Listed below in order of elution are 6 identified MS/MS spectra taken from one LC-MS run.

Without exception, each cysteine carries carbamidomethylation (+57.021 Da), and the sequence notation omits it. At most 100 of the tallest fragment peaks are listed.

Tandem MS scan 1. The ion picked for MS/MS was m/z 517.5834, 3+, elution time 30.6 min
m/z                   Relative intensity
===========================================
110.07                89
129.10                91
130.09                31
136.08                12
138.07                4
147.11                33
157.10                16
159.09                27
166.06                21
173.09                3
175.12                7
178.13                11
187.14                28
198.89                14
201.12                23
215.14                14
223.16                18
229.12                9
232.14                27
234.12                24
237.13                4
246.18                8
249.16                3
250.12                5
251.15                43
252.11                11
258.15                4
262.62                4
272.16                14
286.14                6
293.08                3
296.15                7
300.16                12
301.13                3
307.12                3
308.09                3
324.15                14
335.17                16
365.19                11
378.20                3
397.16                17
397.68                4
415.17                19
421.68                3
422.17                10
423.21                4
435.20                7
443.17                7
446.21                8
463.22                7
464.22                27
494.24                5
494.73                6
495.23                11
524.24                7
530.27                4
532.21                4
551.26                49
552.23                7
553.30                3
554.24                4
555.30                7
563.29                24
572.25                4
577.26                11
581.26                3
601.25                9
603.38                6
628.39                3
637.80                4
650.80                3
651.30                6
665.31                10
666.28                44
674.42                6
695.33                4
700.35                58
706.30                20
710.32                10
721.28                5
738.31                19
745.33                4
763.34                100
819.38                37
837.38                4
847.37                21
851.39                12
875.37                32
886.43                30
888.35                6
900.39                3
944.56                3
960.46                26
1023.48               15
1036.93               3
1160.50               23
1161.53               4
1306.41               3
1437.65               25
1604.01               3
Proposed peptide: LHNYHWHVEGMK
Est. probability: 0.99
Peak identities: 147.11 [y1]; 335.17 [y3]; 464.22 [y4]; 563.29 [y5]; 700.35 [y6]; 886.43 [y7]; 1023.48 [y8]; 650.80 [y10++]; 1437.65 [y11]; 251.15 [b2]; 365.19 [b3]; 665.31 [b5]; 851.39 [b6]; 494.73 [b7++]; 129.10 [y1-H2O]; 130.09 [y1-NH3]; 446.21 [y4-H2O]; 435.20 [y7-NH3++]; 710.32 [y11-H2O++]; 223.16 [a2]; 286.14 [internal VEG]; 415.17 [internal HNY]; 423.21 [internal WHV]; 552.23 [internal HNYH]; 601.25 [internal NYHW]; 110.07 [imm(H)]; 136.08 [imm(Y)]; 159.09 [imm(W)]

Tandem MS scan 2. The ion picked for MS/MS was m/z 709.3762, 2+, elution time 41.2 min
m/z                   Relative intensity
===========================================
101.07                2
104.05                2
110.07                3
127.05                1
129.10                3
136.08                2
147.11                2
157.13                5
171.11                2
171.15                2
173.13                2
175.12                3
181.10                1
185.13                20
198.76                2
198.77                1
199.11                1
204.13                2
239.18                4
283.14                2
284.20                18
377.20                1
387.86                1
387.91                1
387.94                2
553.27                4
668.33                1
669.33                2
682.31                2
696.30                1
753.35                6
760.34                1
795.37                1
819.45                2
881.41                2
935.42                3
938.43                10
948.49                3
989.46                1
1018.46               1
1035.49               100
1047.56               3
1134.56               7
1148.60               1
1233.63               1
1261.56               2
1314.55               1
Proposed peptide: ALVVPGQAEQYSR
Est. probability: 0.99
Peak identities: 175.12 [y1]; 553.27 [y4]; 682.31 [y5]; 753.35 [y6]; 881.41 [y7]; 938.43 [y8]; 1035.49 [y9]; 1134.56 [y10]; 1233.63 [y11]; 185.13 [b2]; 284.20 [b3]; 1018.46 [y9-NH3]; 157.13 [a2]; 283.14 [internal PGQ]; 101.07 [imm(Q)]; 136.08 [imm(Y)]

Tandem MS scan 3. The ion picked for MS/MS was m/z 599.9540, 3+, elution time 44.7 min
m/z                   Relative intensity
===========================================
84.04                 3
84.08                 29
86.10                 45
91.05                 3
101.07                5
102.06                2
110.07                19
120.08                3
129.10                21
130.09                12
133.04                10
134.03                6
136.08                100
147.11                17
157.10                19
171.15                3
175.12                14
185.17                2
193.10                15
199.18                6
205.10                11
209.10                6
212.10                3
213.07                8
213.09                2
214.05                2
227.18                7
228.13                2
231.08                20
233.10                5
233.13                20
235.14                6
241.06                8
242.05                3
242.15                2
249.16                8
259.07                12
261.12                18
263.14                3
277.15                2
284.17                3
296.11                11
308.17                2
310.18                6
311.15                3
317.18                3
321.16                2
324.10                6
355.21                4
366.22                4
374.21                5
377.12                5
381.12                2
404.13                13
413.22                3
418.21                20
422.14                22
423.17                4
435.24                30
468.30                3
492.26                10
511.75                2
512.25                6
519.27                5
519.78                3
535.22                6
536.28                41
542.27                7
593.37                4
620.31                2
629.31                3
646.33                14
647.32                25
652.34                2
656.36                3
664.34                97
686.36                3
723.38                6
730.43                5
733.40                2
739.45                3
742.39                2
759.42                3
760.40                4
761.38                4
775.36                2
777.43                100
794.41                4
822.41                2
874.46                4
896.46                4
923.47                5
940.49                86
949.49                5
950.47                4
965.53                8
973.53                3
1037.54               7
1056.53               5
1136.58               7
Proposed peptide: GYCYVVDSDGTIIAHK
Est. probability: 0.90
Peak identities: 147.11 [y1]; 284.17 [y2]; 355.21 [y3]; 468.30 [y4]; 739.45 [y7]; 1056.53 [y10]; 381.12 [b3]; 129.10 [y1-H2O]; 130.09 [y1-NH3]; 193.10 [a2]; 84.08 [imm(K-NH3)]; 86.10 [imm(L/I)]; 110.07 [imm(H)]; 133.04 [imm(C(cam))]; 136.08 [imm(Y)]

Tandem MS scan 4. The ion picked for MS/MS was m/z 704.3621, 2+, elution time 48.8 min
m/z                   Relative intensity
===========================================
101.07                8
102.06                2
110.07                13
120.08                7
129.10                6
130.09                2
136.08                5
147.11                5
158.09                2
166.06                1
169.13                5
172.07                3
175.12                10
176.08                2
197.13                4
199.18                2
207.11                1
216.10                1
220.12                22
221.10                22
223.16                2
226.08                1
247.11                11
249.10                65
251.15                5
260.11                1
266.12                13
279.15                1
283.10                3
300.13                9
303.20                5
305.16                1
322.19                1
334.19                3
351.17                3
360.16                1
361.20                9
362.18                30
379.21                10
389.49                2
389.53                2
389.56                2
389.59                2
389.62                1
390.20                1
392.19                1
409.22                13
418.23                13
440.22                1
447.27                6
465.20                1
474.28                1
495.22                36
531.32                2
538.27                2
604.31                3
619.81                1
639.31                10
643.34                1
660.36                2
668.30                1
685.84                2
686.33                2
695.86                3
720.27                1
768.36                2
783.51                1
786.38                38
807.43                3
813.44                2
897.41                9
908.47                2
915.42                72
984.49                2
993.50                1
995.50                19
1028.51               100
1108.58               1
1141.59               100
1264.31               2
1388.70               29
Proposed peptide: GNQISTFEIDGVK
Est. probability: 0.90
Peak identities: 147.11 [y1]; 303.20 [y3]; 418.23 [y4]; 531.32 [y5]; 660.36 [y6]; 807.43 [y7]; 908.47 [y8]; 995.50 [y9]; 1108.58 [y10]; 172.07 [b2]; 300.13 [b3]; 129.10 [y1-H2O]; 130.09 [y1-NH3]; 283.10 [b3-NH3]; 101.07 [imm(Q)]; 102.06 [imm(E)]; 120.08 [imm(F)]
Probable co-eluting peptide: QHLIEFTESFR, 2+, precursor 703.86. Ions: 175.12 [y1]; 266.12 [b2]; 322.19 [y2]; 379.21 [b3]; 409.22 [y3]; 639.31 [y5]; 786.38 [y6]; 915.42 [y7]; 1028.51 [y8]; 1141.59 [y9]

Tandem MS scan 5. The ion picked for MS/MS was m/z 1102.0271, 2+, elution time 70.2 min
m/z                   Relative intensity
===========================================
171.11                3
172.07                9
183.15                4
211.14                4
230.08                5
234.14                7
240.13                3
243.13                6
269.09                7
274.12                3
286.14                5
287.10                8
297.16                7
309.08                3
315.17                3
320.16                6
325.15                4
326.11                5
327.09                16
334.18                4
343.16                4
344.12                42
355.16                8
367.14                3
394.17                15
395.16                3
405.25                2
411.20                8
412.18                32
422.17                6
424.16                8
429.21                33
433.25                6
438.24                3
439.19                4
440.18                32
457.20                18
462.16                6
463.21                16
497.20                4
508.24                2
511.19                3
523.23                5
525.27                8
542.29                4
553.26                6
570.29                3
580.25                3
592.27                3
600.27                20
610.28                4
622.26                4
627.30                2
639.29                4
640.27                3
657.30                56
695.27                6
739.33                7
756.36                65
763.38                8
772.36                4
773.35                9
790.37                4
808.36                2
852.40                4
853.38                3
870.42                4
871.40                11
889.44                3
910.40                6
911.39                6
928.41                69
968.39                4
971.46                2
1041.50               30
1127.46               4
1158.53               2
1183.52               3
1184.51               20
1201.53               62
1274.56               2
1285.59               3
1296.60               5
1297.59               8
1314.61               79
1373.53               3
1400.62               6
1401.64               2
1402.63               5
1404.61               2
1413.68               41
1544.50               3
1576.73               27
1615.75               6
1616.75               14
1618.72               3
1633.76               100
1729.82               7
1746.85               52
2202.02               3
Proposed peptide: NGDGIIGYVLCIGDVGHNDSK
Est. probability: 0.99
Peak identities: 234.14 [y2]; 463.21 [y4]; 600.27 [y5]; 657.30 [y6]; 756.36 [y7]; 871.40 [y8]; 928.41 [y9]; 1041.50 [y10]; 1201.53 [y11]; 1314.61 [y12]; 1413.68 [y13]; 1576.73 [y14]; 1633.76 [y15]; 1746.85 [y16]; 172.07 [b2]; 287.10 [b3]; 344.12 [b4]; 457.20 [b5]; 570.29 [b6]; 790.37 [b8]; 889.44 [b9]; 639.29 [y6-H2O]; 640.27 [y6-NH3]; 739.33 [y7-NH3]; 853.38 [y8-H2O]; 910.40 [y9-H2O]; 911.39 [y9-NH3]; 1183.52 [y11-H2O]; 1184.51 [y11-NH3]; 1296.60 [y12-H2O]; 1297.59 [y12-NH3]; 1615.75 [y15-H2O]; 1616.75 [y15-NH3]; 1729.82 [y16-NH3]; 269.09 [b3-H2O]; 326.11 [b4-H2O]; 327.09 [b4-NH3]; 439.19 [b5-H2O]; 440.18 [b5-NH3]; 553.26 [b6-NH3]; 610.28 [b7-NH3]; 772.36 [b8-H2O]; 773.35 [b8-NH3]; 429.21 [a5]; 542.29 [a6]; 171.11 [internal GI]; 230.08 [internal ND]; 274.12 [internal LC]; 286.14 [internal DGI]; 320.16 [internal GYV]; 334.18 [internal IGY]; 343.16 [internal GDGI]; 367.14 [internal HND]; 424.16 [internal GHND]; 433.25 [internal IGYV]

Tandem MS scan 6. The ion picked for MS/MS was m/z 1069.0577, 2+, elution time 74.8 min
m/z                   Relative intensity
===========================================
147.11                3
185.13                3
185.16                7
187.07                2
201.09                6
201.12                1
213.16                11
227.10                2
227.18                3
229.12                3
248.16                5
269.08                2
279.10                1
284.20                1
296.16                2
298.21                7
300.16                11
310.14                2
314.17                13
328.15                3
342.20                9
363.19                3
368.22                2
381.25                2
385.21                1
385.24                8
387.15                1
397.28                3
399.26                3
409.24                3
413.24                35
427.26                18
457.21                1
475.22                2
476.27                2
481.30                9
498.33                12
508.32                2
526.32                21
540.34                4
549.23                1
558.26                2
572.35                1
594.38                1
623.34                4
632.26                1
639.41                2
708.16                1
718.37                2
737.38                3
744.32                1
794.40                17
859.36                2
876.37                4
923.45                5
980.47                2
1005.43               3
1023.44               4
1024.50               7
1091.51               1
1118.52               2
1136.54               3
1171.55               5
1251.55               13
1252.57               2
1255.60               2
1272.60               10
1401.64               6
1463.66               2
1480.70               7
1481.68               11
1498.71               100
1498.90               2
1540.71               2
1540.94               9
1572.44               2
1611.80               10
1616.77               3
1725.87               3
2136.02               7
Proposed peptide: IVEALLPETFTEGNFLDTK
Est. probability: 0.99
Peak identities: 147.11 [y1]; 248.16 [y2]; 363.19 [y3]; 476.27 [y4]; 623.34 [y5]; 737.38 [y6]; 794.40 [y7]; 923.45 [y8]; 1024.50 [y9]; 1171.55 [y10]; 1272.60 [y11]; 1401.64 [y12]; 1498.71 [y13]; 1611.80 [y14]; 213.16 [b2]; 342.20 [b3]; 413.24 [b4]; 526.32 [b5]; 639.41 [b6]; 1255.60 [y11-NH3]; 1480.70 [y13-H2O]; 1481.68 [y13-NH3]; 508.32 [b5-H2O]; 185.16 [a2]; 385.24 [a4]; 498.33 [a5]; 185.13 [internal AL]; 187.07 [internal EG]; 201.09 [internal EA]; 201.12 [internal VE-CO]; 227.10 [internal PE]; 227.18 [internal LL]; 229.12 [internal VE]; 296.16 [internal EAL-H2O]; 298.21 [internal ALL]; 300.16 [internal VEA]; 310.14 [internal PET-H2O]; 314.17 [internal EAL]; 328.15 [internal PET]; 427.26 [internal EALL]; 475.22 [internal PETF]

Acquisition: Cleaved with trypsin. The instrument used was Q Exactive.